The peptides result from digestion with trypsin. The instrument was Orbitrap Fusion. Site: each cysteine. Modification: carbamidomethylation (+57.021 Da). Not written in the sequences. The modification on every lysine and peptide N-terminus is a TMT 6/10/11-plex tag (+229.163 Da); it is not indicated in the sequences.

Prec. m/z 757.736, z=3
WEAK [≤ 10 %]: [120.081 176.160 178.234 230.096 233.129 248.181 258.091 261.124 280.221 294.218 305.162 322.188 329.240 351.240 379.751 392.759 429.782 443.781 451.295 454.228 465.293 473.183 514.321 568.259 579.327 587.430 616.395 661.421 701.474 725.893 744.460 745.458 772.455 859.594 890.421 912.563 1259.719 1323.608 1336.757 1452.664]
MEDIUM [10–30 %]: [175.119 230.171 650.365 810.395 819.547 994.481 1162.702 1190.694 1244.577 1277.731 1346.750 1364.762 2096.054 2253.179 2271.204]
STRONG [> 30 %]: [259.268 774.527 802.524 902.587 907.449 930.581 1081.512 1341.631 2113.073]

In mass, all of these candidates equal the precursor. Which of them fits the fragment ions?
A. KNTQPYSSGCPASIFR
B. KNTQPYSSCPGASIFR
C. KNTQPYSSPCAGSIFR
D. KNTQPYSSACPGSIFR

Candidate C: KNTQPYSSPCAGSIFR.

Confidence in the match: 0.99
Annotation:
y1	175.119
y2	322.188
y5	579.327
y6	650.365
y7	810.395
y8	907.449
y8++	454.228
y9	994.481
y10	1081.512
y11	1244.577
y12	1341.631
b1	587.430
b1++	294.218
b2	701.474
b2++	351.240
b3	802.524
b4	930.581
b5++	514.321
b6	1190.694
b7	1277.731
b8	1364.762
y2-NH3	305.162
y8-NH3	890.421
y12-H2O	1323.608
y13-NH3	1452.664
b3-H2O++	392.759
b4-H2O	912.563
b7-H2O	1259.719
b8-H2O	1346.750
a3	774.527
a4	902.587
a6	1162.702
precursor	2271.204
PC-CO internal	230.096
PY-CO internal	233.129
PC internal	258.091
PY internal	261.124
PCAGS internal	473.183
imm(F)	120.081
cleaved tag	230.171